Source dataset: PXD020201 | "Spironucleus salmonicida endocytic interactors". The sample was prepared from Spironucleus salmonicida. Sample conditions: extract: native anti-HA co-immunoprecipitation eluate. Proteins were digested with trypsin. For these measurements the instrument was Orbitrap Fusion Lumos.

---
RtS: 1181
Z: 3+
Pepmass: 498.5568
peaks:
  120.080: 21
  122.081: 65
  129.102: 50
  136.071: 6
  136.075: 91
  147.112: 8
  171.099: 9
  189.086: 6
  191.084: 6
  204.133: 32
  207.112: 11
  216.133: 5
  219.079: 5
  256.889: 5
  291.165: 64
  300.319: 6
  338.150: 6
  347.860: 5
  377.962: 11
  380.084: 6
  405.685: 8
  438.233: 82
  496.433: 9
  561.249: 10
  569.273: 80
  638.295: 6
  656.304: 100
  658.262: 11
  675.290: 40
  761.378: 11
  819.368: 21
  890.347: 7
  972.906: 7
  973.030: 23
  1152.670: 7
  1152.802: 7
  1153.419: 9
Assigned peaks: {"y1+": 147.11, "y2+": 204.13, "y3+": 291.17, "y4+": 438.23, "y5+": 569.27, "y6+": 656.30, "y7+": 819.37, "b2+": 216.13, "b5+": 561.25, "b6+": 675.29, "b6++": 338.15, "y1-H2O+": 129.10, "y6-H2O+": 638.30, "b6-NH3+": 658.26, "int. SM-CO": 191.08, "int. SM": 219.08, "Imm-F": 120.08, "Imm-Y": 136.08}
Proposed peptides:
#1 SKSEENYSMFSGK (prob. 99%)
Chemical formula: C63H96N16O24S | Monoisotopic mass: 1492.6504 Da | Cleavages seen: 9 of 12 | Protein match: Pyruvate-flavodoxin oxidoreductase 2 (SS50377_18347, K7R5F6) | Position in protein: 1128-1140 | Taxon: Spironucleus salmonicida | Neutral mass: 1492.649 Da | Order not fixed by the main ion series: S1-K2, S3-E5